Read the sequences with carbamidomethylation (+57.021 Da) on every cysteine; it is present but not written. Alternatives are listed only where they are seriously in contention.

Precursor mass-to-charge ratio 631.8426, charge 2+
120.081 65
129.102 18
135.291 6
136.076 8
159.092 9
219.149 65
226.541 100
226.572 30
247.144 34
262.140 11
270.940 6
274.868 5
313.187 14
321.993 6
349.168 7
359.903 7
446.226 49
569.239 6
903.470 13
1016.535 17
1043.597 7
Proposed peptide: FVLSLAWPSKD
Match probability: 99%
Not ruled out: -
PTMs: none
Share of listed intensity explained: 59%
Bonds covered: 5 of 10
Source protein: Isoleucine--tRNA ligase, cytoplasmic (FOMPIDRAFT_38640, S8DYD4)
Location: 1072-1082
Peak identities:
  262.140 y2
  349.168 y3
  446.226 y4
  903.470 y8
  1016.535 y9
  247.144 b2
  219.149 a2
  313.187 int PSK
  120.081 imm. F
  159.092 imm. W

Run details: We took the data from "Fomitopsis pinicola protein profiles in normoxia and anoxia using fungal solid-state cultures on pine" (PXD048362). The biological material was derived from Fomitopsis pinicola. Proteins were digested with trypsin. Mass spectrometer: Orbitrap Exploris 480.